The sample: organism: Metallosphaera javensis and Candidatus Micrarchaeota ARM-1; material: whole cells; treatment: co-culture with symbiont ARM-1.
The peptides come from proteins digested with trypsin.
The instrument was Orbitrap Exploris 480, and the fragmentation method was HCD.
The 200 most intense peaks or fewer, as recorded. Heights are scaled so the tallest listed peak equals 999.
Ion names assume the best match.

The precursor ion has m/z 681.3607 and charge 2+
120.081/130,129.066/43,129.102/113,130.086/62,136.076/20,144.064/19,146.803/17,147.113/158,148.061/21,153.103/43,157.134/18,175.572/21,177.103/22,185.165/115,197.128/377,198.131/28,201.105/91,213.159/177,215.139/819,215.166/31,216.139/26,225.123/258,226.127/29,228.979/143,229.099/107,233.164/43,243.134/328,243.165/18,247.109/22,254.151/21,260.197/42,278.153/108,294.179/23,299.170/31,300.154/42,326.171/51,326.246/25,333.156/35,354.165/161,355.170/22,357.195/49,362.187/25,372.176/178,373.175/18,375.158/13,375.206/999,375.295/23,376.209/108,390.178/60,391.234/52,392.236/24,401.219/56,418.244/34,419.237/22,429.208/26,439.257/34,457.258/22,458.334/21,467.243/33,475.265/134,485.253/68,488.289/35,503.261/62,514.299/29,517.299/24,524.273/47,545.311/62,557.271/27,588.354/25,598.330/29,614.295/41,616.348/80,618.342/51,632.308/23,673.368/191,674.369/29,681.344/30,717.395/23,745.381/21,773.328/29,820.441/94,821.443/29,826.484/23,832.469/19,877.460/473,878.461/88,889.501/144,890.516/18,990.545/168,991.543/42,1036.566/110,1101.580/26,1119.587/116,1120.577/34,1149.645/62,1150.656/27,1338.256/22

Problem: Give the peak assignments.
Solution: Imm-F = 120.081, int GA = 129.066, y1-H2O = 129.102, y1-NH3 = 130.086, y1 = 147.113, int PM-CO = 201.105, a2 = 215.139, b2-H2O = 225.123, b2-H2O isotope = 226.127, int PM = 229.099, b2 = 243.134, y2 = 278.153, int GAGI = 299.170, int EIG = 300.154, int GFGA = 333.156, b3-H2O = 354.165, b3-H2O isotope = 355.170, y3-H2O = 357.195, b3 = 372.176, y3 = 375.206, y3 isotope = 376.209, y4 = 488.289, b5-H2O = 524.273, y5 = 545.311, y6 = 616.348, y7 = 673.368, y7 isotope = 674.369, y8 = 820.441, y8 isotope = 821.443, y9 = 877.460, y9 isotope = 878.461, y10 = 990.545, y10 isotope = 991.543, y11-H2O = 1101.580, y11 = 1119.587

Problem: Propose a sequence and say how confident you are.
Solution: EIEIGFGAGIPMK, probability 99%